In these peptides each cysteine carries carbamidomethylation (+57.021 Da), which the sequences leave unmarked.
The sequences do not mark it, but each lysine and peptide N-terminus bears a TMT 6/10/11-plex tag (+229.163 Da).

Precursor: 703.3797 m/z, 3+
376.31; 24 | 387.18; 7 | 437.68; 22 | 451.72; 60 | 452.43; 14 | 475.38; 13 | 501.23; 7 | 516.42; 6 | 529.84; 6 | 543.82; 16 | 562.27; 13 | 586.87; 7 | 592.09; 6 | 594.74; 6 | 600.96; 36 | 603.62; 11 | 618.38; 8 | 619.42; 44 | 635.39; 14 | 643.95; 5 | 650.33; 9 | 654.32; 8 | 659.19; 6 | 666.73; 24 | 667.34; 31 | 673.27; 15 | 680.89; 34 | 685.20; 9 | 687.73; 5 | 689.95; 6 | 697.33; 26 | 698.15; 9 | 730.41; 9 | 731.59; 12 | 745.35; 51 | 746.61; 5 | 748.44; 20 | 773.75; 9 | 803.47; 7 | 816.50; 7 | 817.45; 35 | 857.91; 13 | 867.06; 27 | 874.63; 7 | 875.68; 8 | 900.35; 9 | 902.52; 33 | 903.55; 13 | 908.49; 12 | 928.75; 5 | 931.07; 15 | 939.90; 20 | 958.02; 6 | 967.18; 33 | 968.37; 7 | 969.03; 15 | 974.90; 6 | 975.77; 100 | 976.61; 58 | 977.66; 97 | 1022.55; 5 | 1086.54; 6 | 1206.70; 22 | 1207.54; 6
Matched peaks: y1 (376.31); b3²⁺ (387.18); b4²⁺ (451.72); y2 (475.38); b6²⁺ (543.82); y3 (562.27); b7²⁺ (600.96); y4 (619.42); b8²⁺ (680.89); y5-H2O (730.41); b9²⁺ (745.35); y5 (748.44); b11²⁺ (817.45); b12-H2O²⁺ (857.91); b12²⁺ (867.06); a4 (874.63); y12²⁺ (875.68); b4 (902.52); b4 iso1 (903.55); y6 (908.49); y7 (1022.55); b6 (1086.54); y9 (1206.70); y9 iso1 (1207.54)
Call: EKGEPSNCEGSVK, probability 99%
Mods: only the fixed ones
Chemical formula: C80[13C]12H153N20[15N]3O30S
Explained intensity: 43%
Bond coverage: 10 of 12
Source protein: Centromere-associated protein E (CENPE, Q02224)
Residues: 215-227
Order not fixed by the main ion series: K2-G3, P5-S6

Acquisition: The analysed material came from Homo sapiens. Recorded for this sample: fraction: 17. The protease used was trypsin. MS/MS on Orbitrap Fusion Lumos, fragmentation by CID. Expect fragment mass errors of up to 0.5 m/z.